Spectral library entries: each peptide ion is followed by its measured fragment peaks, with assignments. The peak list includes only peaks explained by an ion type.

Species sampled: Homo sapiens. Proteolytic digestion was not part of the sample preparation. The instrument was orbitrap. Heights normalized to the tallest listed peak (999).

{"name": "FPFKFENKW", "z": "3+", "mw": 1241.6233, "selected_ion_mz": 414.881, "data": [[120.081, 999, "imm. F"], [159.092, 116, "imm. W"], [205.098, 29, "y1"], [217.134, 162, "a2"], [243.146, 46, "internal-NK"], [245.130, 45, "b2"], [249.125, 11, "internal-FE-CO"], [276.171, 42, "internal-FK"], [277.120, 29, "internal-FE"], [333.191, 25, "y2"], [373.225, 14, "internal-PFK"], [391.162, 18, "internal-FEN"], [405.212, 23, "internal-KFE"], [417.713, 12, "y6-NH3++"], [423.240, 10, "internal-FKF"], [430.210, 12, "y3-NH3"], [447.236, 24, "y3"], [519.258, 26, "internal-KFEN"], [520.294, 22, "b4"], [552.281, 16, "internal-FKFE"], [558.269, 14, "y4-H2O"], [559.252, 16, "y4-NH3"], [576.278, 21, "y4"], [649.340, 24, "internal-PFKFE"], [706.322, 45, "y5-NH3"], [723.348, 87, "y5"], [834.418, 16, "y6-NH3"], [851.443, 98, "y6"], [981.492, 19, "y7-NH3"], [998.511, 79, "y7"], [1095.565, 49, "y8"]]}
Conf.: confident

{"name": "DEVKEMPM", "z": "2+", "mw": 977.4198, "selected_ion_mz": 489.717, "data": [[217.083, 899, "a2"], [245.078, 665, "b2"], [247.112, 999, "y2"], [339.204, 46, "internal-EVK-H2O"], [344.148, 116, "b3"], [357.214, 97, "internal-EVK"], [371.175, 62, "internal-KEM-H2O"], [378.152, 78, "y3"], [389.186, 173, "internal-KEM"], [472.237, 72, "b4"], [573.293, 33, "a5"], [583.273, 252, "b5-H2O"], [601.284, 565, "b5"], [635.288, 107, "y5"], [714.316, 29, "b6-H2O"], [732.325, 241, "b6"], [734.357, 44, "y6"]]}
Conf.: confident

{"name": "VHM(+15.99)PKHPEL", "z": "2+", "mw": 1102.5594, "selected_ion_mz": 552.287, "data": [[84.045, 236, "imm. E-H2O"], [84.081, 812, "imm. K-NH3"], [86.097, 982, "imm. L/I"], [102.055, 285, "imm. E"], [110.072, 510, "imm. H"], [132.102, 219, "y1"], [209.140, 225, "a2"], [237.135, 999, "b2"], [243.135, 128, "y2-H2O"], [320.172, 308, "b3-CH4SO"], [358.197, 621, "y3"], [363.215, 123, "internal-PKH"], [384.170, 341, "b3"], [477.246, 170, "y4-H2O"], [495.258, 123, "y4"], [502.754, 209, "y8++"], [720.403, 467, "y6"], [728.367, 303, "b6-H2O"], [803.445, 386, "y7-CH4SO"], [849.429, 69, "y7-H2O"], [867.442, 303, "y7"], [940.500, 165, "y8-CH4SO"], [972.471, 185, "b8"]]}
Conf.: confident

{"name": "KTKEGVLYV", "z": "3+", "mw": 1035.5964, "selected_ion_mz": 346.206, "data": [[136.076, 999, "imm. Y"], [230.150, 27, "b2"], [286.139, 28, "internal-EGV"], [322.193, 31, "b6++"], [358.245, 18, "b3"], [378.735, 18, "b7++"], [414.236, 30, "internal-KEGV"], [469.279, 32, "b4-H2O"], [487.289, 58, "b4"], [544.308, 31, "b5"], [615.384, 252, "a6"], [625.369, 37, "b6-H2O"], [626.358, 15, "b6-NH3"], [643.379, 168, "b6"], [728.469, 457, "a7"], [738.453, 20, "b7-H2O"], [756.463, 78, "b7"]]}
Conf.: confident

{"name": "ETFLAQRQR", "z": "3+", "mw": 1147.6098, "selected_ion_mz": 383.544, "data": [[120.081, 999, "imm. F"], [175.120, 253, "y1"], [203.104, 45, "a2"], [213.087, 45, "b2-H2O"], [233.166, 160, "internal-FL-CO"], [261.161, 50, "internal-FL"], [294.172, 57, "y4++"], [303.178, 51, "y2"], [442.253, 82, "y3-NH3"], [469.290, 20, "internal-LAQR"], [484.263, 11, "internal-AQRQ"], [501.284, 11, "y8-H2O++"], [570.312, 164, "y4-NH3"], [587.340, 13, "y4"], [641.349, 380, "y5-NH3"], [658.374, 853, "y5"], [754.434, 170, "y6-NH3"], [771.460, 986, "y6"], [901.498, 26, "y7-NH3"], [918.529, 744, "y7"], [1019.574, 164, "y8"]]}
Conf.: confident

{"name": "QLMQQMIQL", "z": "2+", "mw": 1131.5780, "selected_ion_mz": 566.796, "data": [[84.045, 191, "imm. Q-NH3"], [86.097, 999, "imm. L/I"], [101.071, 223, "a1"], [104.053, 249, "imm. M"], [132.102, 189, "y1"], [214.155, 21, "a2"], [224.140, 11, "b2-H2O"], [242.150, 576, "b2"], [243.134, 345, "y2-NH3"], [257.124, 34, "internal-QQ"], [260.107, 63, "internal-MQ"], [260.161, 159, "y2"], [356.167, 66, "b3-NH3"], [373.191, 130, "b3"], [388.165, 97, "internal-MQQ"], [483.238, 21, "b4-H2O"], [484.223, 91, "b4-NH3"], [486.273, 40, "y4-H2O"], [501.250, 88, "b4"], [519.207, 18, "internal-MQQM"], [611.297, 80, "b5-H2O"], [612.281, 259, "b5-NH3"], [629.306, 425, "b5"], [742.336, 80, "b6-H2O"], [743.323, 157, "b6-NH3"], [760.348, 236, "b6"]]}
Conf.: confident